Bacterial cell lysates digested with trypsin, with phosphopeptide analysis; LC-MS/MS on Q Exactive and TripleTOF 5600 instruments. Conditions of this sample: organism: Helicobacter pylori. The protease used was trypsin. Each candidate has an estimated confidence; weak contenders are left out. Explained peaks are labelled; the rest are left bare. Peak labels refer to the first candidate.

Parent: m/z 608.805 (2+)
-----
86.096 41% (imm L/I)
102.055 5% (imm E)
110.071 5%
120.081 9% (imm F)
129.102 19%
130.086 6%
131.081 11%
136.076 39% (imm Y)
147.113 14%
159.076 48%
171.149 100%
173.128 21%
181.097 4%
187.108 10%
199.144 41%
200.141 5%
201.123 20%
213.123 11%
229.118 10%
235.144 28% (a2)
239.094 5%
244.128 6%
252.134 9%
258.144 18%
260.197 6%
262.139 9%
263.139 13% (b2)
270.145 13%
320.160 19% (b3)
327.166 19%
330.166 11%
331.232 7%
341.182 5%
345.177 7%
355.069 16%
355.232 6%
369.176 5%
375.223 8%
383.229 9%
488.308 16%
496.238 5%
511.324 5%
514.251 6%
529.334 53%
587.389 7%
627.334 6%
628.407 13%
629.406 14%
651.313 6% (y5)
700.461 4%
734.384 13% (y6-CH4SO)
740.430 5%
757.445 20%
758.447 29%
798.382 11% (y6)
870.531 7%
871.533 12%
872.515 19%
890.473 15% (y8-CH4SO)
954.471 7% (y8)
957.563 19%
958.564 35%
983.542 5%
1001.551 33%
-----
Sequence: VYGVFSIM(ox)ER
Confidence: 0.90
Could also be: none found
Mods: oxidation on M8 | Chemical formula: C55H85N13O16S | Calculated monoisotopic mass: 1215.5958 Da | Backbone bonds with an ion: 4 of 9 | Protein: Formamidase (amiF, O25836) | Measured neutral mass: 1215.595 Da | Order not shown by the fragments: V1-Y2, S6-R10
Probably mixed in: TGVSIEVPTALK (2+), giving 147.113 [y1], 159.076 [b2], 258.144 [b3], 260.197 [y2], 331.232 [y3], 345.177 [b4], 529.334 [y5], 628.407 [y6], 757.445 [y7], 870.531 [y8], 957.563 [y9]